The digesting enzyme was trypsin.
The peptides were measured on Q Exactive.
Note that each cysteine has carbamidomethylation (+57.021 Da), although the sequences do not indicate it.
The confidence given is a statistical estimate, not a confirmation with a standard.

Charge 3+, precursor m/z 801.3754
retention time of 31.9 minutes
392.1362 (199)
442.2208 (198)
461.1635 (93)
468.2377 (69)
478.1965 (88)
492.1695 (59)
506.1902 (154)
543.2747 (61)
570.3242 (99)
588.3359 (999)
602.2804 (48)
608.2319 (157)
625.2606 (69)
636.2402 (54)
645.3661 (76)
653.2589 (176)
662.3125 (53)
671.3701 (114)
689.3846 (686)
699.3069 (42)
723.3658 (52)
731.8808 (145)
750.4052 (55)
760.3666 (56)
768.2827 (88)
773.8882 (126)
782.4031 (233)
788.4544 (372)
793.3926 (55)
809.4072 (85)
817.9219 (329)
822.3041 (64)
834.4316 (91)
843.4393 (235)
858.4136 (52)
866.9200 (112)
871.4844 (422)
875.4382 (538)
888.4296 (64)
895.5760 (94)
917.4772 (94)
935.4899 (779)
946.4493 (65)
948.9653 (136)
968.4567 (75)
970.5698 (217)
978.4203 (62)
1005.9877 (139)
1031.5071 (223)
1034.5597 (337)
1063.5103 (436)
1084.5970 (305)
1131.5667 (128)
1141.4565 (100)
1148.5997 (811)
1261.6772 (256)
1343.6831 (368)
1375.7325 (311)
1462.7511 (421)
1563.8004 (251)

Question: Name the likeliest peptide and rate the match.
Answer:
* FEDNFDATSNLNVM(ox)VTPTDKK | 0.99

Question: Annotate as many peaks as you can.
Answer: 588.3359 y5, 1148.5997 y10, 935.4899 y8, 689.3846 y6, 875.4382 y16++, 1063.5103 y19++, 871.4844 y8-CH4SO, 1462.7511 y13, 788.4544 y7, 1034.5597 y9, 817.9219 y15++, 1375.7325 y12, 1084.5970 y10-CH4SO, 1261.6772 y11, 1563.8004 y14, 843.4393 y16-CH4SO++, 782.4031 y14++, 1031.5071 y19-CH4SO++, 653.2589 b5, 506.1902 b4, 731.8808 y13++, 1005.9877 y18++, 948.9653 y17++, 1131.5667 y10-NH3, 773.8882 y14-NH3++, 671.3701 y6-H2O, 866.9200 y16-NH3++, 1141.4565 b10, 570.3242 y5-H2O, 917.4772 y8-H2O, 768.2827 b6, 478.1965 a4, 809.4072 y15-NH3++, 625.2606 a5, 468.2377 y8++, 822.3041 b7-NH3, 492.1695 internal-DNFD, 750.4052 y14-CH4SO++, 636.2402 b5-NH3, 723.3658 y13-NH3++

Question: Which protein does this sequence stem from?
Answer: Oxygen-evolving enhancer protein 2-1, chloroplastic (PSBP1, Q42029), residues 126 to 146.

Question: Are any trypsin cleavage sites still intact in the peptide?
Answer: The number of missed sites is 1: after K20.

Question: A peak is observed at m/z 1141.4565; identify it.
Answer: Peak at m/z 1141.4565, assigned b10: the first 10 residues (FEDNFDATSN), charge 1+.